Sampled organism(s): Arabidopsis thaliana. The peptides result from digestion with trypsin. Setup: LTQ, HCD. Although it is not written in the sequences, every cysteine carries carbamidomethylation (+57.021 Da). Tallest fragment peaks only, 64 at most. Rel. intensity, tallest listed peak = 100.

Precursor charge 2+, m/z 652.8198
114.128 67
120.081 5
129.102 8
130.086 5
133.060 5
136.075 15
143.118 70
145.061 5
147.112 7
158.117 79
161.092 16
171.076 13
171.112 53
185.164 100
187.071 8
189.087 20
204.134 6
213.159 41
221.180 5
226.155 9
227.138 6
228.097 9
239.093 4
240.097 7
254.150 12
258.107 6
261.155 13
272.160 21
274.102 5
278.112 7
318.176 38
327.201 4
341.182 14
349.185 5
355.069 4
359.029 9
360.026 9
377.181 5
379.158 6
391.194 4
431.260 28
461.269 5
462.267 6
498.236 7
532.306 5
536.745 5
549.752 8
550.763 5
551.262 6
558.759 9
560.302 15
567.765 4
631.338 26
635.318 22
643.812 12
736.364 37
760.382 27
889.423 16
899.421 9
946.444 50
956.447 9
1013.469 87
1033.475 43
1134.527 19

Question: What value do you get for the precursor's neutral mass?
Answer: (m/z − 1.00728) × 2 = 1303.625 Da.

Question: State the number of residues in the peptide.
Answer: It has 14 residues.

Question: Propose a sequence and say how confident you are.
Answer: GLTSGEEAELGGGK (prob. 99%)

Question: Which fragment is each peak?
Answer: y1-H2O (129.102), y1-NH3 (130.086), a2 (143.118), internal-SG (145.061), y1 (147.112), internal-TS-CO (161.092), internal-TS-H2O (171.076), b2 (171.112), internal-GE (187.071), internal-TS (189.087), y2 (204.134), b3-H2O (254.150), y3 (261.155), b3 (272.160), internal-SGE (274.102), y4 (318.176), b4-H2O (341.182), y5 (431.260), y12-H2O^2 (558.759), y6 (560.302), y12^2 (567.765), y7 (631.338), precursor-H2O^2 (643.812), y8 (760.382), y9 (889.423), y10 (946.444), y11 (1033.475), y12 (1134.527)

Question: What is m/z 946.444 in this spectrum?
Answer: The peak at m/z 946.444 comes from y10, that is, the last 10 residues (GEEAELGGGK), charge 1+.

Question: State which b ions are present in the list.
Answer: b2 and b3.

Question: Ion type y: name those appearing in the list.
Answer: y1, y2, y3, y4, y5, y6, y7, y8, y9, y10, y11 and y12.

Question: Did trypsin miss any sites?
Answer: Count: 0.